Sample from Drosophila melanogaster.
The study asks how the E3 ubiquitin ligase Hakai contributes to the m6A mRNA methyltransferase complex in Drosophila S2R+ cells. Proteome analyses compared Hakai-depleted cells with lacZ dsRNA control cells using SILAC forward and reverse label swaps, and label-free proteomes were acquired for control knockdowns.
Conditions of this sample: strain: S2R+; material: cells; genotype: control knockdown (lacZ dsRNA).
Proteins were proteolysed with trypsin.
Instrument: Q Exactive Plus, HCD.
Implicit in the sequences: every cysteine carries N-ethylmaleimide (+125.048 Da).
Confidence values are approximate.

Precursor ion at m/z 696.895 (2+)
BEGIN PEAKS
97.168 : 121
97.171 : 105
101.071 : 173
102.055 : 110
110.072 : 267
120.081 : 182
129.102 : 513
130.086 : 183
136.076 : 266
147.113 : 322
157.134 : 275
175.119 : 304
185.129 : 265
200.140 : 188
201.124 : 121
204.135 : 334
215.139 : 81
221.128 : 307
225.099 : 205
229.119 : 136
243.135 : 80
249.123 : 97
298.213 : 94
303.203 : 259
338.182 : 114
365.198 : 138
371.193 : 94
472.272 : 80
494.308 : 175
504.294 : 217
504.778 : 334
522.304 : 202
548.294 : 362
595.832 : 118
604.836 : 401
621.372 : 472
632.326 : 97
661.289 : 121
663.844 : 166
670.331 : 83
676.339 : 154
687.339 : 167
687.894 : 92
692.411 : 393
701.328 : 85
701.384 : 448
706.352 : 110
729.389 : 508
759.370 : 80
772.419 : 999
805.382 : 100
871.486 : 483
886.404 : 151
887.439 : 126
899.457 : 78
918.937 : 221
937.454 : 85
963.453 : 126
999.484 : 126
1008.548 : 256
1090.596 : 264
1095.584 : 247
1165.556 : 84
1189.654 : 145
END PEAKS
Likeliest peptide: AILSHVAPATEVGK
Reliability: 0.99
Lower-ranked matches: none
Modifications: none; Chemical formula: C62H105N17O19; Theoretical neutral mass: 1391.7773 Da; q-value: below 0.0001; Source protein: GH23453p (CG8054, Q961H2); Position in protein: 423-436; Organism: Drosophila melanogaster; Precursor neutral mass: 1391.775 Da; Residues the ladder does not order: A1-I2, P8-E11
Peaks accounted for: y1 = 147.113; y2 = 204.135; y3 = 303.203; y7 = 701.384; y8 = 772.419; y9 = 871.486; y10 = 1008.548; y10 2+ = 504.778; y11 = 1095.584; y11 2+ = 548.294; y12 2+ = 604.836; b2 = 185.129; b3 = 298.213; b5 = 522.304; b6 = 621.372; b7 = 692.411; b11 = 1090.596; b12 = 1189.654; y1-H2O = 129.102; y1-NH3 = 130.086; y12-H2O 2+ = 595.832; b5-H2O = 504.294; b10-H2O 2+ = 472.272; a2 = 157.134; a5 = 494.308; precursor-H2O 2+ = 687.894; int(LS) = 201.124; int(SH) = 225.099; int(EV) = 229.119; int(LSH) = 338.182; imm(E) = 102.055; imm(H) = 110.072